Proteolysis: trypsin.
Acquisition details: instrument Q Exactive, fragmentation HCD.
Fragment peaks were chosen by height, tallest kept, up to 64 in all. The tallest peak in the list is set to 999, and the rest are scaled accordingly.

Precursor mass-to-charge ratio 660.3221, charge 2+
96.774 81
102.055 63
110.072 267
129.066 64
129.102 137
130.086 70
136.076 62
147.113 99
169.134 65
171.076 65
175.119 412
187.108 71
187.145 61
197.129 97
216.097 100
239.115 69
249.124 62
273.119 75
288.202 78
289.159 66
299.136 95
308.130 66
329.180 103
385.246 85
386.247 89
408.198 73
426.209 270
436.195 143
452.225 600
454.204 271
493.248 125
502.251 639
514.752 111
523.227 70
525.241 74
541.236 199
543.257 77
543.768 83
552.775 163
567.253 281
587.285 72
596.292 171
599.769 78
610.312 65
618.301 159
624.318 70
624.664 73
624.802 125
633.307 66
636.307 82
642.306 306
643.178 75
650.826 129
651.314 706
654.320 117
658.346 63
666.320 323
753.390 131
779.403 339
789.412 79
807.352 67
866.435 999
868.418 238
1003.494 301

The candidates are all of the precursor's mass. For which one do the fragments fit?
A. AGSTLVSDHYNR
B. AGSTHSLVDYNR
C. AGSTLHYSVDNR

B, sequence AGSTHSLVDYNR.

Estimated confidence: 99%
Annotation:
immonium H	110.072
b_2	129.066
immonium Y	136.076
y_1	175.119
b_3	216.097
int(TH)	239.115
y_2	289.159
b_4-H2O	299.136
a_5	426.209
b_5-H2O	436.195
y_3	452.225
b_5	454.204
y_8-H2O^2+	493.248
y_8^2+	502.251
b_6-H2O	523.227
b_6	541.236
y_9-H2O^2+	543.768
y_9^2+	552.775
y_4	567.253
y_10-H2O^2+	587.285
y_10^2+	596.292
y_11^2+	624.802
b_7-H2O	636.307
prec-H2O^2+	651.314
b_7	654.320
y_5	666.320
b_8	753.390
y_6	779.403
y_7	866.435
b_9	868.418
y_8	1003.494